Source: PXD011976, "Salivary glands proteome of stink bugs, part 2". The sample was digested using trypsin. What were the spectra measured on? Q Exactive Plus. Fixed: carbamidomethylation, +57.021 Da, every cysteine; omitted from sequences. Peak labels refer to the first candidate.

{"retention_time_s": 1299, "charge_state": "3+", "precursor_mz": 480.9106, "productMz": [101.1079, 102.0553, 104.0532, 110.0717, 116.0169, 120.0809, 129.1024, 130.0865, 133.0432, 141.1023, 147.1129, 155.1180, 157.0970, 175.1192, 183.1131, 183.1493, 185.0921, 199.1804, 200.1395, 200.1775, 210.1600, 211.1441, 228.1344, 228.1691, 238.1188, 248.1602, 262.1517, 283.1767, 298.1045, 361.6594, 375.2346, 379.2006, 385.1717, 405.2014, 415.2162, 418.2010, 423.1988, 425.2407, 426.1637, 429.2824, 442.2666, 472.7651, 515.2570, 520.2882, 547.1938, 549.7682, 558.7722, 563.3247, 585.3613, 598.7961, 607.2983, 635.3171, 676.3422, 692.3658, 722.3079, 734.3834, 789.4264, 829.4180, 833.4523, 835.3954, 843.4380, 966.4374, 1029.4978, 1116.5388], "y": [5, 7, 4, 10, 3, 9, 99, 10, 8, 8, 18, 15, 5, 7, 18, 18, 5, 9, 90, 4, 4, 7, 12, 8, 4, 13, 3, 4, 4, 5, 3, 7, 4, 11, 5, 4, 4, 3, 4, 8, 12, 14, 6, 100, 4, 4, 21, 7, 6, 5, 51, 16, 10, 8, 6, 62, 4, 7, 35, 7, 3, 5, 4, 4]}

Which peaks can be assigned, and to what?
Imm-K (101.1079); Imm-E (102.0553); Imm-M (104.0532); Imm-H (110.0717); y1-H2O+ (129.1024); y1-NH3+ (130.0865); y1+ (147.1129); a2+ (200.1395); b2+ (228.1344); y2+ (248.1602); y3+ (379.2006); internal PSAE (385.1717); y11+++ (405.2014); y7++ (415.2162); y9++ (515.2570); y10-H2O++ (549.7682); y10++ (558.7722); y5+ (563.3247); y11++ (607.2983); y6+ (692.3658); y7+ (829.4180); y9+ (1029.4978); y10+ (1116.5388)

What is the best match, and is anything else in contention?
NLPSAEHEALMTK
Conf.: confident, 99%
Lower-ranked matches: n/a